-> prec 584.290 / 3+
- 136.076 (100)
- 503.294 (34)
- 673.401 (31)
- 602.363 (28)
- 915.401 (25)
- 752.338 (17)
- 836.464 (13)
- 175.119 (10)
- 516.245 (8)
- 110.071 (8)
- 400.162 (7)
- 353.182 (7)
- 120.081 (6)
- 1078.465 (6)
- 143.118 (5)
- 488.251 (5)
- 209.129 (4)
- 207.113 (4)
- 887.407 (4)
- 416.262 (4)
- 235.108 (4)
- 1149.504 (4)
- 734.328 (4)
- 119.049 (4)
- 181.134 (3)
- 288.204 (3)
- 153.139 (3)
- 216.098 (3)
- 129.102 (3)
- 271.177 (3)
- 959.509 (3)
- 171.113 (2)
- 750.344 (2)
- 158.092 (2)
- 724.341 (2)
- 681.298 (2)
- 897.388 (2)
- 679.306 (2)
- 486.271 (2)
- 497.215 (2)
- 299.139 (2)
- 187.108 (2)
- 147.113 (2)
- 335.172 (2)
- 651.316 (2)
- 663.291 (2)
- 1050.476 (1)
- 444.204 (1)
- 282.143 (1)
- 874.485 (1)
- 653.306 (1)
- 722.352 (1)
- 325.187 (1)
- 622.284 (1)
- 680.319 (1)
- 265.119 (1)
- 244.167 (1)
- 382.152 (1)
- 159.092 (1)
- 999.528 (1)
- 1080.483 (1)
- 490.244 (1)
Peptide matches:
  [Acetyl]-GYHPPSAYYAVSQLR [very likely]
Molecular formula: C81H115N21O23 | Intensity explained: 86% | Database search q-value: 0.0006 | Source protein: Laminin subunit beta-3 (LAMB3, Q13751) | Residues: 231-245 | Organism: Homo sapiens | Stretches of unproven order: G1-H3, P5-S6
Peak annotations:
imm(H)	110.071
imm(Y)	136.076
internal AV-CO	143.118
y1-NH3	158.092
internal AV	171.113
y1	175.119
internal VS	187.108
internal SQ	216.098
a2	235.108
y2-NH3	271.177
internal PPS	282.143
y2	288.204
internal PPSA	353.182
b3-H2O	382.152
b3	400.162
y3	416.262
y4-NH3	486.271
b4	497.215
y4	503.294
internal PPSAY	516.245
y5	602.363
a6	653.306
b6-H2O	663.291
y6	673.401
internal PPSAYY	679.306
b6	681.298
a7	724.341
b7-H2O	734.328
b7	752.338
y7	836.464
a8	887.407
b8-H2O	897.388
b8	915.401
y8	999.528
a9	1050.476
b9	1078.465
b10	1149.504

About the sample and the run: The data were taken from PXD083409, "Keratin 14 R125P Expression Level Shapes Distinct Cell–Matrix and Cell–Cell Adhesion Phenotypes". Sample: Homo sapiens. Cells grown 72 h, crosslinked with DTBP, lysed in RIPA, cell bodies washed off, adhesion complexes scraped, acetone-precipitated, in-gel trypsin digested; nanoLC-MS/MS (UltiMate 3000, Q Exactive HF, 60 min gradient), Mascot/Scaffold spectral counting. Recorded for this sample: material: integrin adhesion complexes from keratinocytes; time: 72 h culture; extract: DTBP-crosslinked integrin adhesion complex isolation, in-gel trypsin digestion. Protein digestion was performed with trypsin. Instrument | Q Exactive HF.